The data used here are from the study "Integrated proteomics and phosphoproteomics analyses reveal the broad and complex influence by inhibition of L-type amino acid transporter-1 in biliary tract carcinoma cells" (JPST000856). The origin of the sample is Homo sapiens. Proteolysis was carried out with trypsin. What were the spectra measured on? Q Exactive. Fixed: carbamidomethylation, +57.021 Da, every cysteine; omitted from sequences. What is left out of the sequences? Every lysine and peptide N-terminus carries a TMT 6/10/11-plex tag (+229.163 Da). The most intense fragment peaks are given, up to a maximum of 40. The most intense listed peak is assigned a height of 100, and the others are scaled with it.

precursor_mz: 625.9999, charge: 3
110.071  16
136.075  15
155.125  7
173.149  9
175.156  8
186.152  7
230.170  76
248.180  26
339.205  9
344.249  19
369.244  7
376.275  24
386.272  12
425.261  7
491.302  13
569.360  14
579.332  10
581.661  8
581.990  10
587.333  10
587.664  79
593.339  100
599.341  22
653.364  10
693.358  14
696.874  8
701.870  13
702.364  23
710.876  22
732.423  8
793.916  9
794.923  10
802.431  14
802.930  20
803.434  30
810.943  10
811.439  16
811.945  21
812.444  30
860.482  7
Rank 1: RLSYQGQS(ph)RDK (confidence 90%)
Molecular formula: C71[13C]8H133N22[15N]2O26P
Monoisotopic mass: 1874.9770 Da
Cleavages seen: 3 of 10
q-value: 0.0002
Source protein: Specifically androgen-regulated gene protein (SARG, Q9BW04)
Residues: 558-568
Observed mass: 1874.978 Da
Residues the ladder does not order: L2-R9
What each peak is: 376.275 (y1 +K), 491.302 (y2 +D), 386.272 (b1 +R), 693.358 (b9++), 696.874 (y10-H3PO4++), 569.360 (b3-NH3), 732.423 (b4-NH3), 860.482 (b5-NH3), 701.870 (b10-H3PO4++), 593.339 (precursor-H3PO4+++), 136.075 (Imm-Y), 230.170 (intact tag)